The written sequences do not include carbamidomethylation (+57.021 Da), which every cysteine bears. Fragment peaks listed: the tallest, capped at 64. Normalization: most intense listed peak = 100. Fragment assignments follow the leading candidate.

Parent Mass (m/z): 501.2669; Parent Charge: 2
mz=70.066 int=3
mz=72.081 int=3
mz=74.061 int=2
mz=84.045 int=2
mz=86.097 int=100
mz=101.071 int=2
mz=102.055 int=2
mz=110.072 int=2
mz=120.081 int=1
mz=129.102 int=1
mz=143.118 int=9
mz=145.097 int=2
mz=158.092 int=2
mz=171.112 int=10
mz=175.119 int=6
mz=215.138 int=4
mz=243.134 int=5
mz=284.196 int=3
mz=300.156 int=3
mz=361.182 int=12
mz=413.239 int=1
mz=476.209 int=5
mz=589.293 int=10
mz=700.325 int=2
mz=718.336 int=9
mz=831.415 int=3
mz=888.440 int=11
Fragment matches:
imm. L/I	86.097
y3	361.182
y8	888.440
b2	171.112
y5	589.293
y6	718.336
a2	143.118
y1	175.119
y4	476.209
int(LE)	243.134
int(LE-CO)	215.138
y7	831.415
b3	284.196
int(GLE)	300.156
imm. E	102.055
y6-H2O	700.325
imm. E-H2O	84.045
y1-NH3	158.092
b4	413.239
Ranking:
- LGLEIDGER (0.99)
Modified residues: none
Molecular formula: C42H72N12O16
Theoretical neutral mass: 1000.5189 Da
Share of listed intensity explained: 93%
Backbone bonds with an ion: 7 of 8
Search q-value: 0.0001
Species: Escherichia coli

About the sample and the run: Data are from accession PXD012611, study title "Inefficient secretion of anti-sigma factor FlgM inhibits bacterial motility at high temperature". The sample analysed here came from Escherichia coli. SLS lysis with heat and sonication, reduction, alkylation, trypsin digestion, C18 cleanup; pooled peptides split into 6 high-pH fractions for library; nanoLC C18 on Q Exactive Plus, DDA top10 for library, DIA 19 windows for samples. Conditions of this sample: run type: fraction series; material: cells; pool: peptides of all growth temperatures (37°C and 42°C); extract: high pH reversed-phase peptide fraction. The peptides come from proteins digested with trypsin.